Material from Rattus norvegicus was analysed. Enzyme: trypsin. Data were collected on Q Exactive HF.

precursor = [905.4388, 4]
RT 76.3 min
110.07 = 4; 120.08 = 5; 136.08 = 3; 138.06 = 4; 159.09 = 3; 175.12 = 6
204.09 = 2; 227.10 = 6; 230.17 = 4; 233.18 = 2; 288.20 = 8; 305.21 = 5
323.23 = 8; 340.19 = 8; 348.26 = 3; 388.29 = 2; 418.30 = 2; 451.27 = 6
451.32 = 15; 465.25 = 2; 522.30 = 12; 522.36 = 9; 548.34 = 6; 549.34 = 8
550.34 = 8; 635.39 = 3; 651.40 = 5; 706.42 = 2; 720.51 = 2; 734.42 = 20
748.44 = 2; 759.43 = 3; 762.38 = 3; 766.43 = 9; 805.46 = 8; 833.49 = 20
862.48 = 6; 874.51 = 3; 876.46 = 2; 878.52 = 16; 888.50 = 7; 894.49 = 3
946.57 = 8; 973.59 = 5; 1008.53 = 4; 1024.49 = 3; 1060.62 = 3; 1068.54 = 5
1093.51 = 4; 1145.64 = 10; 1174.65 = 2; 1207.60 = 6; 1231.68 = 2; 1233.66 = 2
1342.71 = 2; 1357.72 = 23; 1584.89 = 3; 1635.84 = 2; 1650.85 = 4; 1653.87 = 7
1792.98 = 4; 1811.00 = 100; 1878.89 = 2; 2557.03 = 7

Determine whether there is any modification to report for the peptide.
Yes, it carries a TMTpro tag on the N-terminus and a TMTpro tag on K26.

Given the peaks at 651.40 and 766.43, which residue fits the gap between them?
Gap of 115.03 observed, consistent with residue mass 115.03 for aspartate (D).

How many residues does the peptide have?
26 residues in total.

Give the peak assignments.
136.08 imm. Y, 159.09 imm. W, 305.21 intact tag, 451.32 y1, 522.36 y2, 548.34 b3, 651.40 y3, 706.42 a4, 734.42 b4, 766.43 y4, 833.49 b5, 894.49 y5, 946.57 b6, 1008.53 y6, 1060.62 b7, 1174.65 b8, 1231.68 b9, 1342.71 b10-NH3, 1878.89 b14-NH3

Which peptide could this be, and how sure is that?
(+304.21)-TAAWVLNNGQYEEDVEETEQNQDEAK(+304.21)
Conf.: high, 99%
Other contenders: nothing close

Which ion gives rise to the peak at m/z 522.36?
You are looking at y2 at m/z 522.36, which corresponds to the last 2 residues (AK), charge 1+.

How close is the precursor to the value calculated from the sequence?
The m/z should be 905.4386 in theory, so the error is +0.2 ppm.

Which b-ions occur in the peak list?
b3, b4, b5, b6, b7, b8 and b9.